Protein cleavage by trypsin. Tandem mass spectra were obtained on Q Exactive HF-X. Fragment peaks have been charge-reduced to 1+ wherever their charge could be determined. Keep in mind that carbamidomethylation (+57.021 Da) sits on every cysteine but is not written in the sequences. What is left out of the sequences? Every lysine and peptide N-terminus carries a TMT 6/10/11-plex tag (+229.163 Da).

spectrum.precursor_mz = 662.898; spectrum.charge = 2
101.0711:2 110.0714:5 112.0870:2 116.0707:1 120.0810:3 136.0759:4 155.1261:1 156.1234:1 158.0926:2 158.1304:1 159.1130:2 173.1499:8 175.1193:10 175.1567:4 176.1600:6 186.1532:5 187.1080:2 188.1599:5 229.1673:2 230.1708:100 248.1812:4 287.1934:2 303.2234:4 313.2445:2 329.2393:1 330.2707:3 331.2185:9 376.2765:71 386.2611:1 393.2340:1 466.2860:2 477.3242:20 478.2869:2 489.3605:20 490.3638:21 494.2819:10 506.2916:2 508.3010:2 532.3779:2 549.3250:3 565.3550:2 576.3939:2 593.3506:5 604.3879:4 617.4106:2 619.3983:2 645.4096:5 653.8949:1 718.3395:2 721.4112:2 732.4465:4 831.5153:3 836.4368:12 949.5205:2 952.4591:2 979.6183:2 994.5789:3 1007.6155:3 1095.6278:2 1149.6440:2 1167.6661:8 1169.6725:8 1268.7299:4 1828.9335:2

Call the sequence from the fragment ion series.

Precursor neutral mass is 1323.781 Da (m/z 662.898, charge state 2+).

Reading the y ions from the C-terminus, with water plus a proton (19.018) as the start:
y1 376.2765: +357.2587 = K(+229.16)
y2 489.3605: +113.0840 = L/I
y3 604.3879: +115.0274 = D
y4 732.4465: +128.0586 = Q
y5 831.5153: +99.0688 = V
y6 994.5789: +163.0636 = Y
From the final y ion to the full peptide (MH+): 330.21 = T with the terminal +229.16

b series from the N-terminal end, starting value H+ (1.007):
b1 331.2185: +330.2112 = T with the terminal +229.16
b2 494.2819: +163.0634 = Y
b3 593.3506: +99.0687 = V
b4 721.4112: +128.0606 = Q
b5 836.4368: +115.0256 = D
b6 949.5205: +113.0837 = L/I
From the final b ion to the full peptide (MH+, water subtracted): 357.26 = K(+229.16)

The peptide matched here is TYVQDLK; its mass is calculated as 1323.780 Da. The masses do not tell L from I, so that choice is not read from the ladders.

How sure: 99%
Assignments:
m/z 101.0711: imm. Q
m/z 136.0759: imm. Y
m/z 230.1708: intact tag
m/z 303.2234: a1
m/z 331.2185: b1
m/z 376.2765: y1
m/z 466.2860: a2
m/z 489.3605: y2
m/z 494.2819: b2
m/z 565.3550: a3
m/z 593.3506: b3
m/z 604.3879: y3
m/z 653.8949: precursor-H2O++
m/z 721.4112: b4
m/z 732.4465: y4
m/z 831.5153: y5
m/z 836.4368: b5
m/z 949.5205: b6
m/z 994.5789: y6